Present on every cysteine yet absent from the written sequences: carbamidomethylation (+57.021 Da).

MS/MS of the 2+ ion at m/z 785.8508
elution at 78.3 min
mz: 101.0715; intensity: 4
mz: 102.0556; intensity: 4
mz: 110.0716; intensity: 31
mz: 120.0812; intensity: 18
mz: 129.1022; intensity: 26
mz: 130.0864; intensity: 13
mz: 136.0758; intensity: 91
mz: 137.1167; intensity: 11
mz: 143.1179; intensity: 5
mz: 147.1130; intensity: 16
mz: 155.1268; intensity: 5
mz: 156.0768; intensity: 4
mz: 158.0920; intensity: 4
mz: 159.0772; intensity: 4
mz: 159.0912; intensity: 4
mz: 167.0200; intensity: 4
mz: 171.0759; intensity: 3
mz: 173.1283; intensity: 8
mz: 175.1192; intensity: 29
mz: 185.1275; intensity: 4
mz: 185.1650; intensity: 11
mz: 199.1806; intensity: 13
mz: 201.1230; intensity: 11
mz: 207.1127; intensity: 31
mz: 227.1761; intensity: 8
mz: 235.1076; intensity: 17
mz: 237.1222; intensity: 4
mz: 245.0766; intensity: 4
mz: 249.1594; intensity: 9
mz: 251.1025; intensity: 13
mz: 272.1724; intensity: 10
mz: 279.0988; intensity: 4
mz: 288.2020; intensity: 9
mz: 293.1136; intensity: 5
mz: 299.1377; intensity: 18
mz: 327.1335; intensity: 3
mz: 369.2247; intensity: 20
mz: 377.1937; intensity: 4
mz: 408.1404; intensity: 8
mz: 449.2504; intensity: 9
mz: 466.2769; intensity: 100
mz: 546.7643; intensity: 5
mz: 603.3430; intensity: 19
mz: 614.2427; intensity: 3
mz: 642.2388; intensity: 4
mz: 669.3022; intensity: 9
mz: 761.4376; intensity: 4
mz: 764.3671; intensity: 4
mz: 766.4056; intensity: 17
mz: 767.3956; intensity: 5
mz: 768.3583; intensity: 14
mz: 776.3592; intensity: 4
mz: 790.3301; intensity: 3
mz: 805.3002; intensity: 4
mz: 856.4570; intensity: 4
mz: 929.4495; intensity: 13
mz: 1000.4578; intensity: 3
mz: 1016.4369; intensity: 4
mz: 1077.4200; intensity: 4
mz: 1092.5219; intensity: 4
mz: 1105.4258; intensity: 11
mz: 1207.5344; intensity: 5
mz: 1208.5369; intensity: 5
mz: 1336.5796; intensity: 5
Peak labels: y1 +R 175.1192, y2 +P 272.1724, y3 +P 369.2247, y4 +P 466.2769, y5 +H 603.3430, y6 +Y 766.4056, y7 +Y 929.4495, y8 +Y 1092.5219, y8²⁺ 546.7643, y9 +D 1207.5344, y10 +E 1336.5796, b2 +AY 235.1076, b5 +EDY 642.2388, b6 +Y 805.3002, b8 +YH 1105.4258, y1-NH3 158.0920, y4-NH3 449.2504, a2 207.1127, a5 614.2427, internal ED 245.0766, internal DY-CO 251.1025, internal DY 279.0988, internal YE 293.1136, internal YY-CO 299.1377, internal YY 327.1335, internal YED 408.1404, imm E 102.0556, imm H 110.0716, imm Y 136.0758, y9+i 1208.5369
Potential peptides:
1. AYEDYYYHPPPR: 99%
PTMs: none
Mass error: -1.1 ppm
Bonds covered: 10 of 11
Source protein: Heterogeneous nuclear ribonucleoprotein R (HNRNPR, O43390)
Location: 430-441
Protein's organism: Homo sapiens
Precursor neutral mass: 1569.687 Da

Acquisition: The sample derives from Homo sapiens. The fragmentation method was HCD.